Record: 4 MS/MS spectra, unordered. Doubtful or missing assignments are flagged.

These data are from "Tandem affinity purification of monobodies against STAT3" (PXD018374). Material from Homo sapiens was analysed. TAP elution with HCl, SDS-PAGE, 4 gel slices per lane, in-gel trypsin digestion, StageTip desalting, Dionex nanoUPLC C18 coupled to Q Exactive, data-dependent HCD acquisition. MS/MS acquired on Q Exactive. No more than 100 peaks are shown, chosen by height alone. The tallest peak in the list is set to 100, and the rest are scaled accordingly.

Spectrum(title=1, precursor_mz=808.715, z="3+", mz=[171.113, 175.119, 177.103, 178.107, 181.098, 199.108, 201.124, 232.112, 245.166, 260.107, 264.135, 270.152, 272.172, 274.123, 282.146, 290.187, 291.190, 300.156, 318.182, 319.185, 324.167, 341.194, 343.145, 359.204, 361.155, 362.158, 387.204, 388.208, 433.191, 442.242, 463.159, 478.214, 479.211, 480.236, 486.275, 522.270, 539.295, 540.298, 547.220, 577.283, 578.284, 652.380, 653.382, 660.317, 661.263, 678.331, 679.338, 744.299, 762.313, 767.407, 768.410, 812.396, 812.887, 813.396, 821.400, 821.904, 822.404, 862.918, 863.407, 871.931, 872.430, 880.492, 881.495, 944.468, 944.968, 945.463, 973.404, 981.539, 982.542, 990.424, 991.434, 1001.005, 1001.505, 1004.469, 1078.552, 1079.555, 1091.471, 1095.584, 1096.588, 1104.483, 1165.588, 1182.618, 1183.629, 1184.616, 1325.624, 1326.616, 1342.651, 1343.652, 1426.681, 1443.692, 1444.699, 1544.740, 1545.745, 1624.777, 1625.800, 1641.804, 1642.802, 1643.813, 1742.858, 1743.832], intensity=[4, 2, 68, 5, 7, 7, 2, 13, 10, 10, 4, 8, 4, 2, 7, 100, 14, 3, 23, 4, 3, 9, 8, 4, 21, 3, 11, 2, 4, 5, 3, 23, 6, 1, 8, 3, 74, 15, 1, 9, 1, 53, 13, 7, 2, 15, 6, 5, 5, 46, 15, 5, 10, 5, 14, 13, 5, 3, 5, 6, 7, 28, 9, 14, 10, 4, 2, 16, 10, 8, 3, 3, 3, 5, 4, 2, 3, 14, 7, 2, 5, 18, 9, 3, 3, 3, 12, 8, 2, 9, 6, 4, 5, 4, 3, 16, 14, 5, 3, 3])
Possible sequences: unknown
Observed mass: 2423.123 Da

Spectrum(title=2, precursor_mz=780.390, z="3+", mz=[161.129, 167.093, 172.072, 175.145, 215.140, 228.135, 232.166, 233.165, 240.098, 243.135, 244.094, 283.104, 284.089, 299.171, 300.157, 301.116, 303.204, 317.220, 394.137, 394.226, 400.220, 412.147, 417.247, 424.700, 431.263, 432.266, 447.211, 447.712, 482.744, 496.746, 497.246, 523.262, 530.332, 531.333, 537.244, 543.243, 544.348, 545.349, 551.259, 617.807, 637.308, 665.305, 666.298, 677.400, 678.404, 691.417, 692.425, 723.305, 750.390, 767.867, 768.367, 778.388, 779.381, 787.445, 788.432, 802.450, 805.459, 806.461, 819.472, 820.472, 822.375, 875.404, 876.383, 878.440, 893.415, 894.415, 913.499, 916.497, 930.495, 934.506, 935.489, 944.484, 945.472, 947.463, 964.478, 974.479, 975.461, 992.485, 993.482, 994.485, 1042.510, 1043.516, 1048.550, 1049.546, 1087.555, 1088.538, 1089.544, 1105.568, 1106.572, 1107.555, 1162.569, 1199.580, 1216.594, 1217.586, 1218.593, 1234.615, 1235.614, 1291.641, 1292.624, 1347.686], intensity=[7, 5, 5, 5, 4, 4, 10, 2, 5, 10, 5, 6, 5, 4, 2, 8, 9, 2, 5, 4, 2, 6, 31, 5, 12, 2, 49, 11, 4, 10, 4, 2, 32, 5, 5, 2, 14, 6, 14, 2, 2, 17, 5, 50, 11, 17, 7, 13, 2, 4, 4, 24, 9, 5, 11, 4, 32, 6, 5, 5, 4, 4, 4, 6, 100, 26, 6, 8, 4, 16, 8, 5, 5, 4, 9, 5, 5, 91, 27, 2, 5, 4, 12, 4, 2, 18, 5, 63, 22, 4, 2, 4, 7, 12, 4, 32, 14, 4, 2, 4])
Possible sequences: no reliable match
Observed mass: 2338.148 Da

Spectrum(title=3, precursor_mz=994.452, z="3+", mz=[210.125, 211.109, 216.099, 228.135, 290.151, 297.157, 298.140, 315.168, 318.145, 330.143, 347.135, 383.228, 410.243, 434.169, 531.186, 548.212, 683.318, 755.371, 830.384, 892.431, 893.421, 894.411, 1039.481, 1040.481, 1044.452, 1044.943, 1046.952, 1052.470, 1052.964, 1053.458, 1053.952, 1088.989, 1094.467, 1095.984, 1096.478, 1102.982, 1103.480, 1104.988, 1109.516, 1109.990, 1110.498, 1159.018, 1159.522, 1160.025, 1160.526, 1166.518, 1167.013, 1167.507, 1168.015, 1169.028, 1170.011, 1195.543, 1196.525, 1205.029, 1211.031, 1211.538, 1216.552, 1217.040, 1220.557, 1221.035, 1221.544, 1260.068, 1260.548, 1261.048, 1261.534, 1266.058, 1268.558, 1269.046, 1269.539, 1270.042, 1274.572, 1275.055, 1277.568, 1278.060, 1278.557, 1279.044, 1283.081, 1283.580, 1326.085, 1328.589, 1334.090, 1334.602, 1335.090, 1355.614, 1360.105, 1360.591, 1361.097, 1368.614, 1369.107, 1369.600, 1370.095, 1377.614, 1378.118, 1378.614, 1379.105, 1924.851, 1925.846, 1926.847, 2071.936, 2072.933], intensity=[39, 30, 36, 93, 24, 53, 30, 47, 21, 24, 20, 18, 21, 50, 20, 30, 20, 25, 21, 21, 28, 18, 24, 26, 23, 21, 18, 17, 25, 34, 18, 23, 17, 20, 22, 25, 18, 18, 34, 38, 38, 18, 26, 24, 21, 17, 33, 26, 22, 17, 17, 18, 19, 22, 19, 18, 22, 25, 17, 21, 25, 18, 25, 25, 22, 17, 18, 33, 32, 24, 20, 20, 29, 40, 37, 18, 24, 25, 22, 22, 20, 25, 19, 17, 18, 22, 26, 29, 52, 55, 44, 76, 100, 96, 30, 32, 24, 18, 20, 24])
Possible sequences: unknown
Observed mass: 2980.334 Da

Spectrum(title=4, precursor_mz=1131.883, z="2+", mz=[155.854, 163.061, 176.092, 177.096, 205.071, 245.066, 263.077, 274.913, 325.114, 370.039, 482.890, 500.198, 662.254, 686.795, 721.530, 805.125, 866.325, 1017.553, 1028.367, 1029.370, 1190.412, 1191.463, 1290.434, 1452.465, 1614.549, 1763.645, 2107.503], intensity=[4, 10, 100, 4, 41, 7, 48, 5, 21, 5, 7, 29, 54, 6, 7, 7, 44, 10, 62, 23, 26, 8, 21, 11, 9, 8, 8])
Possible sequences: no reliable match
Observed mass: 2261.751 Da